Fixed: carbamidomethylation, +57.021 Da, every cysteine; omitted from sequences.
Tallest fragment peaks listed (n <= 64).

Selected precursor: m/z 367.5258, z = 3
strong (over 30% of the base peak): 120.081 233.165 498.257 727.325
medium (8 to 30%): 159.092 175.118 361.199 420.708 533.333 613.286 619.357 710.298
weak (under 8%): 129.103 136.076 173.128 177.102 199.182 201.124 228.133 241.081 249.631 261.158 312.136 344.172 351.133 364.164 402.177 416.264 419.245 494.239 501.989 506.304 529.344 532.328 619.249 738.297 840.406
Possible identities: {"LFINDHWR": "99%"}
Modifications: none | Elemental formula: C52H73N15O12 | Precursor mass error: -0.7 ppm | Intensity explained: 72% | Taxon: Cupriavidus metallidurans
Interpreted peaks:
mz,ion
175.118,y1
361.199,y2
498.257,y3
249.631,y3^2
613.286,y4
727.325,y5
364.164,y5^2
840.406,y6
420.708,y6^2
494.239,y7^2
261.158,b2
344.172,y2-NH3
710.298,y5-NH3
233.165,a2
228.133,internal IN
120.081,imm F
159.092,imm W

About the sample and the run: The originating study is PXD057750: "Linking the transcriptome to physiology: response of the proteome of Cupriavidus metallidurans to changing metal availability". Sample from Cupriavidus metallidurans CH34. Experimental condition: medium: Tris-buffered mineral salt medium with sodium gluconate. Protein cleavage by trypsin. MS instrument: Orbitrap Exploris 480 | fragmentation: HCD.